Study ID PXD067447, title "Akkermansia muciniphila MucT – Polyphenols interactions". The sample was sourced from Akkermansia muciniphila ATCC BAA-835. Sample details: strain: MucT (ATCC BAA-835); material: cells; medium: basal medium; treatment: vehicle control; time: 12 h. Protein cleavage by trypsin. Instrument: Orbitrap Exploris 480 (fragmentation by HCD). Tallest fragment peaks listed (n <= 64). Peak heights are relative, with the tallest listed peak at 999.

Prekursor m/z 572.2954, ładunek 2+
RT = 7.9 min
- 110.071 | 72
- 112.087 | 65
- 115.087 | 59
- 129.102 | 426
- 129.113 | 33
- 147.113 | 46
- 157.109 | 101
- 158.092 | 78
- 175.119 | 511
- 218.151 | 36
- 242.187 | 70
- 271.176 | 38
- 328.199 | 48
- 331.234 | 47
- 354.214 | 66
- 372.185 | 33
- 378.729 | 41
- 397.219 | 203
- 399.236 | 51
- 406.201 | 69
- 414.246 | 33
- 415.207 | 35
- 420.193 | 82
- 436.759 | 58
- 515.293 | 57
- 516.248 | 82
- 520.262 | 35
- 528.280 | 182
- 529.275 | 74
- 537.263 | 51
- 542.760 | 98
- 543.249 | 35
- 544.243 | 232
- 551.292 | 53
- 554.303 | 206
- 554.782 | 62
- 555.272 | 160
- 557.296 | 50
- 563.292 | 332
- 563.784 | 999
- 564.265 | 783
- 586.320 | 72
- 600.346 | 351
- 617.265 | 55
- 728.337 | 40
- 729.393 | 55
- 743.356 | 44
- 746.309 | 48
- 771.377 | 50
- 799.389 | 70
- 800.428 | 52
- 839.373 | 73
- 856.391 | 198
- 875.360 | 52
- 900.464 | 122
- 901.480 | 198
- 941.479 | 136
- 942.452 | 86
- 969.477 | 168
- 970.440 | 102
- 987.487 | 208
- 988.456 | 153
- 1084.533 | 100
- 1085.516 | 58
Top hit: RSGNEPSAGIR
Probability correct: 99%
Chemical formula: C45H78N18O17
Explained intensity: 48%
Cleavages seen: 7 of 10
Protein: FtsX-like permease family protein (Amuc_0334, B2UMW7)
Organism: Akkermansia muciniphila
Peaks accounted for:
mz,ion
175.119,y1
600.346,y6
729.393,y7
900.464,y9
987.487,y10
415.207,b4
544.243,b5
728.337,b7
856.391,b9
969.477,b10
157.109,y1-H2O
158.092,y1-NH3
271.176,y2-NH3
328.199,y3-NH3
399.236,y4-NH3
839.373,b9-NH3
420.193,b9-NH3 2+
129.113,a1
941.479,a10
563.292,parent-H2O 2+
563.784,parent-NH3 2+
112.087,R-NH3 immonium